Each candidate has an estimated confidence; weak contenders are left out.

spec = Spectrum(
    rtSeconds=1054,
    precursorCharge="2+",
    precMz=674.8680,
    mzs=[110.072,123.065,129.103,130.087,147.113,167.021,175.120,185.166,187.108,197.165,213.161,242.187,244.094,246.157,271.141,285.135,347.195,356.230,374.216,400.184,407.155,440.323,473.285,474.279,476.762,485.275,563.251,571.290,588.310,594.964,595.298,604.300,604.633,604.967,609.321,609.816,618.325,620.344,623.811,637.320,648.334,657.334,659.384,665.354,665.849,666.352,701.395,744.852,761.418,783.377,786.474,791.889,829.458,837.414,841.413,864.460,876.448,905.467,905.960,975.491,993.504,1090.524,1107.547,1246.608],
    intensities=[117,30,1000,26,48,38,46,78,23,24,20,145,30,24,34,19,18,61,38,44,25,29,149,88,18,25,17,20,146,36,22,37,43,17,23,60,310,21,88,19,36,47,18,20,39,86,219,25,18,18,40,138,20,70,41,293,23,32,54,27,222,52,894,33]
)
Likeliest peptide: IKNEYLDVQAR
Match confidence: 0.99
Modified residues: none
Elemental formula: C59H97N17O19
Share of listed intensity explained: 54%
Bond coverage: 10 of 10
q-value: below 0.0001
Protein: Flagellar hook-associated protein 1 (flgK, A0A1M6K404)
Residues the ladder does not order: none
Explained peaks:
ion	m/z
y1	175.120
b2	242.187
internal NE	244.094
y2	246.157
b3	356.230
y3	374.216
internal NEY	407.155
y4	473.285
b4	485.275
y5-17	571.290
y5	588.310
y10-18^2	609.321
y10-17^2	609.816
y10^2	618.325
a5	620.344
b5	648.334
prec-17^2	666.352
y6	701.395
b6	761.418
y7	864.460
b7	876.448
y8-18	975.491
y8	993.504
y9-17	1090.524
y9	1107.547

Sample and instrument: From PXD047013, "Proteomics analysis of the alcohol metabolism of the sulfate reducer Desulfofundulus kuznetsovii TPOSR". The sample was taken from Desulfofundulus sp. TPOSR. Experimental condition: strain: TPOSR (DSM 110707); genome: GCF_011393055.1; material: cells; treatment: lactate (20 mM) as electron donor; time: mid-exponential phase. Digestion of the proteins employed trypsin. MS/MS on Orbitrap Exploris 480, fragmentation by HCD.